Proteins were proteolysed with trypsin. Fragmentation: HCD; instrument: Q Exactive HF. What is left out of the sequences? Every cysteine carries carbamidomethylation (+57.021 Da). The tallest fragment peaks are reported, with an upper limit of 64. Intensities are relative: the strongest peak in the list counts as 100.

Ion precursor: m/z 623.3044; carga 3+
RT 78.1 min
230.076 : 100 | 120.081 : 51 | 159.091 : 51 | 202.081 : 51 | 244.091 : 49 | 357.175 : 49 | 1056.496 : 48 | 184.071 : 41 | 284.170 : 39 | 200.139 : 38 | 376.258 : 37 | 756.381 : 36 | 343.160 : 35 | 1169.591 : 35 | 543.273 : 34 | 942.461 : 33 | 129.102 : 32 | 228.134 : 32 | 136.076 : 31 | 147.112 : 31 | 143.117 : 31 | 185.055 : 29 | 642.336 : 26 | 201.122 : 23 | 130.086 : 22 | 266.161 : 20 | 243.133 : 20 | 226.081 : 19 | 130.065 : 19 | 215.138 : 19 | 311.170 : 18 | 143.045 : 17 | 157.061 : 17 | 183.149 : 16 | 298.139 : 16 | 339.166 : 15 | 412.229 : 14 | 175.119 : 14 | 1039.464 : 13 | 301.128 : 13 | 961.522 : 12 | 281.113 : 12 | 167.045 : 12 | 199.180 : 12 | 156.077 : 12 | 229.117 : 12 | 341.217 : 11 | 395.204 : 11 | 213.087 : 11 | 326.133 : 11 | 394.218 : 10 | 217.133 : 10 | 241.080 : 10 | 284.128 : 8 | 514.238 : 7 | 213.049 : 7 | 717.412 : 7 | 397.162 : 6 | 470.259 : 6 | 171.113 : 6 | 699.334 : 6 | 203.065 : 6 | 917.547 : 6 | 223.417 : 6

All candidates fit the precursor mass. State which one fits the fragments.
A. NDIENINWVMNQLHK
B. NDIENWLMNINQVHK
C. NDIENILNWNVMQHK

NDIENILNWNVMQHK, option C.

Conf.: very high, 99%
Marked peaks:
y1 147.11
y2 284.17
y3 412.23
y4 543.27
y5 642.34
y6 756.38
y7 942.46
y8 1056.50
y9 1169.59
b2 230.08
b3 343.16
b6 699.33
y1-H2O 129.10
y1-NH3 130.09
y2-H2O 266.16
y3-H2O 394.22
y3-NH3 395.20
y8-NH3 1039.46
b2-NH3 213.05
b3-NH3 326.13
a2 202.08
internal-NI-CO 200.14
internal-DI-CO 201.12
internal-IE-CO 215.14
internal-EN-H2O 226.08
internal-NI 228.13
internal-DI 229.12
internal-IE 243.13
internal-EN 244.09
internal-NW 301.13
internal-IEN-H2O 339.17
internal-NIL 341.22
internal-IEN 357.18
internal-MQH 397.16
internal-IENI 470.26
internal-NWNV 514.24
immonium W 159.09